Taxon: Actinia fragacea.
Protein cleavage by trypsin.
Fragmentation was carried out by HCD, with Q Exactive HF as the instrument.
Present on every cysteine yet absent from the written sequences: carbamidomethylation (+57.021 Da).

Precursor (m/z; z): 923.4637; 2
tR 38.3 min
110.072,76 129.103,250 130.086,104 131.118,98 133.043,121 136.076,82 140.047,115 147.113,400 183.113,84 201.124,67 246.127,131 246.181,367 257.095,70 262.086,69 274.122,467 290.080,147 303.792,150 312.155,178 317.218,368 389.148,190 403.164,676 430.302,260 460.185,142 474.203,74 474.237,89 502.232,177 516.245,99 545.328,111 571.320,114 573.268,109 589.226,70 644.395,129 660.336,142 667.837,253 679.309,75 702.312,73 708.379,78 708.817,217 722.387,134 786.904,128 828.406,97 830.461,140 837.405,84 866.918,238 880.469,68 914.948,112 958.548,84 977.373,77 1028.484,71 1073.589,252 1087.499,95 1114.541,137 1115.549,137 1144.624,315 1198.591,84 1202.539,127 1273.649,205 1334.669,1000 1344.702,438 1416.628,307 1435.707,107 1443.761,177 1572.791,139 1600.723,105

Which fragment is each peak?
y1 +K at 147.113 | y2 +V at 246.181 | y3 +A at 317.218 | y4 +I at 430.302 | y5 +D at 545.328 | y6 +V at 644.395 | y8 +AD at 830.461 | y9 +K at 958.548 | y10 +D at 1073.589 | y11 +A at 1144.624 | y12 +E at 1273.649 | y13 +A at 1344.702 | y14 +V at 1443.761 | y14++ at 722.387 | y15 +E at 1572.791 | y15++ at 786.904 | y16++ +C at 866.918 | b2 +IC at 274.122 | b3 +E at 403.164 | b4 +V at 502.232 | b5 +A at 573.268 | b6 +E at 702.312 | b10 at 1087.499 | b11 +D at 1202.539 | b13 +VD at 1416.628 | b13++ at 708.817 | b15 +IA at 1600.723 | y1-H2O at 129.103 | y1-NH3 at 130.086 | a2 at 246.127 | a4 at 474.237 | parent-NH3++ at 914.948 | int. CE-CO at 262.086 | int. CE at 290.080 | int. CEV at 389.148 | int. CEVA at 460.185 | imm. C(cam) at 133.043

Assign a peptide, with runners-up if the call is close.
1. ICEVAEADKADVDIAVK: probable

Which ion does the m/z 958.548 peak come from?
The ion at m/z 958.548 is y9, corresponding to the last 9 residues (KADVDIAVK), charge 1+.

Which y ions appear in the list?
y1, y2, y3, y4, y5, y6, y8, y9, y10, y11, y12, y13, y14, y15 and y16.

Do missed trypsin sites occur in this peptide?
Count: 1. Location: after K9.